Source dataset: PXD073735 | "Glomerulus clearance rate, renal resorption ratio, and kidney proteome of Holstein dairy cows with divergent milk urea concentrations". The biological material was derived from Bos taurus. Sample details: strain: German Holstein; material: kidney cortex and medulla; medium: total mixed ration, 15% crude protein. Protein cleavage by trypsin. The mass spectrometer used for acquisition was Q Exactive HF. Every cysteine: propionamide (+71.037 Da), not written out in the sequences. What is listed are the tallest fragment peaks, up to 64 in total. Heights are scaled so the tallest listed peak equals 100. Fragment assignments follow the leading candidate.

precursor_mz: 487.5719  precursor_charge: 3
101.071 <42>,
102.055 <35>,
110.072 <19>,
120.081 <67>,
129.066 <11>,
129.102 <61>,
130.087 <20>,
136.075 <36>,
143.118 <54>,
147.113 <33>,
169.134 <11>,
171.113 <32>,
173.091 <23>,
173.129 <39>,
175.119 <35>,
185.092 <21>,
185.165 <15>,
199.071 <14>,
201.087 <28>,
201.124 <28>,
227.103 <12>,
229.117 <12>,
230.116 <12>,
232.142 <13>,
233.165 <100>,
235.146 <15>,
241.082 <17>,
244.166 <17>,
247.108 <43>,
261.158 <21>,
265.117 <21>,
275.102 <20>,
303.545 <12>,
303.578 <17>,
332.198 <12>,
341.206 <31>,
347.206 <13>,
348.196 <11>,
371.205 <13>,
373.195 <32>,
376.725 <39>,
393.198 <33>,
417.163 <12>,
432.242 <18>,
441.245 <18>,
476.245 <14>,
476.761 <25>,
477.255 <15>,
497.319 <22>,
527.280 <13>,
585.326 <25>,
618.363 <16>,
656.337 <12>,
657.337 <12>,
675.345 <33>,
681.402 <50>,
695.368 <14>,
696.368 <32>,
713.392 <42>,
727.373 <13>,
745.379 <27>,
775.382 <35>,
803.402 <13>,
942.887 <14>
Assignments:
* 175.119 = y1+ +R
* 497.319 = y4+ +PKP
* 681.402 = y6+ +PS
* 341.206 = y6++
* 376.725 = y7++ +A
* 441.245 = y8++ +E
* 476.761 = y9++ +A
* 332.198 = y6-H2O++
* 432.242 = y8-H2O++
* 275.102 = b2-H2O+
* 102.055 = a1+
* 265.117 = a2+
* 417.163 = internal DTAE
* 136.075 = imm. Y
Best match: EYDTAEAPSPKPR
Match confidence: 0.99
Modified residues: none; Chemical formula: C63H97N17O23; Monoisotopic mass: 1459.6943 Da; Error: -0.3 ppm; Protein: Ceramide synthase 1 (CERS1, A4FUG2); Residues: 318-330; Species: Bos taurus